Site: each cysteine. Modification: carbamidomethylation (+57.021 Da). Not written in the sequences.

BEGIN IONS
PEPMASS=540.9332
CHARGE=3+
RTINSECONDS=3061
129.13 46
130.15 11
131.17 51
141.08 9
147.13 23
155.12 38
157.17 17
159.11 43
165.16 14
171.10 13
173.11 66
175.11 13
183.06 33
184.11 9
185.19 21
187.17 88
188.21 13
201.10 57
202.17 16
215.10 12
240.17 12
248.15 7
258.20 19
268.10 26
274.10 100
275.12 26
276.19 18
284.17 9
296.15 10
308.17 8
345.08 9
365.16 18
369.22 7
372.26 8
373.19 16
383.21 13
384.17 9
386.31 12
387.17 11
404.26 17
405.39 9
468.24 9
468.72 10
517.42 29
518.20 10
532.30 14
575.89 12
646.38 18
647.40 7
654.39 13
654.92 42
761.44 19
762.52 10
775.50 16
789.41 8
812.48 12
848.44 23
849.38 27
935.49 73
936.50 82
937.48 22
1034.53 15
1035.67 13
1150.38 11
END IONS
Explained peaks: 147.13 (y1 +K); 276.19 (y2 +E); 404.26 (y3 +K); 517.42 (y4 +L); 646.38 (y5 +E); 761.44 (y6 +D); 848.44 (y7 +S); 935.49 (y8 +S); 468.24 (y8++); 1034.53 (y9 +V); 654.39 (y12++ +SAD); 201.10 (b2 +EA); 129.13 (y1-H2O); 258.20 (y2-H2O); 372.26 (y6-H2O++); 183.06 (b2-H2O); 296.15 (b3-H2O); 383.21 (b4-H2O); 173.11 (a2); 373.19 (a4); 647.40 (y5 isotope); 762.52 (y6 isotope); 1035.67 (y9 isotope)
Possible sequences:
* EAISADVSSDELKEK, 0.99
Mods: none | Theoretical neutral mass: 1619.7890 Da | Share of listed intensity explained: 38% | Protein match: Uncharacterized protein (AB1Y20_008912, A0AB34K312) | Residues: 607-621 | Residues the ladder does not order: E1-A2, S4-D6

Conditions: Species of origin: Prymnesium parvum. Lyophilized cells lysed in urea/SDS buffer, sonicated, reduced (DTT), alkylated (IAA), trypsin digested; nanoLC C18 (150 mm) 183-min gradient, Orbitrap Fusion positive mode, data-dependent HCD with ion-trap MS2. Recorded for this sample: strain: 12B1; material: lyophilized cell pellet; extract: tryptic peptides (urea/SDS lysate). enzyme=trypsin. The mass spectrometer used was Orbitrap Fusion, with HCD as the fragmentation method. MS2 resolution: low (0.5 m/z tolerance).